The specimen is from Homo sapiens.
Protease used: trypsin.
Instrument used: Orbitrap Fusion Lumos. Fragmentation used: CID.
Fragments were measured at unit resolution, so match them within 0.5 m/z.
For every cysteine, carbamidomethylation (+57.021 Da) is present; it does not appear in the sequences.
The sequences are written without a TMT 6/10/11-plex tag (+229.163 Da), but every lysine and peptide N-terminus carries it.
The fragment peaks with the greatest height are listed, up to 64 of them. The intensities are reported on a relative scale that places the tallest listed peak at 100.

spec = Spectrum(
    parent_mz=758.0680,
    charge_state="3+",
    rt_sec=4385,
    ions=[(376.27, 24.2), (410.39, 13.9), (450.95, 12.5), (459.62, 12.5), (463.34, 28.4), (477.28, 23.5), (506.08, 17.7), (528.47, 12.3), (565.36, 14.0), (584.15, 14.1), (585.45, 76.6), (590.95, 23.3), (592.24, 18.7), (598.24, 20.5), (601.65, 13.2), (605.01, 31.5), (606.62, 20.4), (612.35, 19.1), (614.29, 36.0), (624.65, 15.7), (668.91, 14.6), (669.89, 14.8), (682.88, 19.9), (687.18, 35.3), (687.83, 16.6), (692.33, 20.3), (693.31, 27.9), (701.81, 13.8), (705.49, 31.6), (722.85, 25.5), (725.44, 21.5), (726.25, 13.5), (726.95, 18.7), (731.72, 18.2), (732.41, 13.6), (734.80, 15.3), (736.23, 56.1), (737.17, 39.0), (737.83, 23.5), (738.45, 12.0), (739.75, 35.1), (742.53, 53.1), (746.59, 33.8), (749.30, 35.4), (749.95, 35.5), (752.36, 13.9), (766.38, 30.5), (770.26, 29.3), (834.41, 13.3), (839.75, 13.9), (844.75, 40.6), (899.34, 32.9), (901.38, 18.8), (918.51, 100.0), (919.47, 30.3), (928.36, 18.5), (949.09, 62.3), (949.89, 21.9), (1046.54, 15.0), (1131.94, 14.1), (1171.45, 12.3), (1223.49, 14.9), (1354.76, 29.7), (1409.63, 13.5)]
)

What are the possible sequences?
- ELLPCGPETQPQSETK - very high

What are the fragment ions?
918.51 y6
585.45 b3
949.09 b15++
844.75 y13++
614.29 b9++
687.18 y10++
899.34 b6
605.01 b9-H2O++
919.47 y6 M+1
1354.76 b10
693.31 y4
376.27 y1
477.28 y2
901.38 y14++ or y6-NH3
1046.54 y7
668.91 b10-H2O++
752.36 precursor-H2O+++
834.41 b13++

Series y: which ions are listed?
y1, y2, y4, y6, y7, y10 and y13.

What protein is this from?
Putative Polycomb group protein ASXL2 (ASXL2, Q76L83), residues 742 to 757.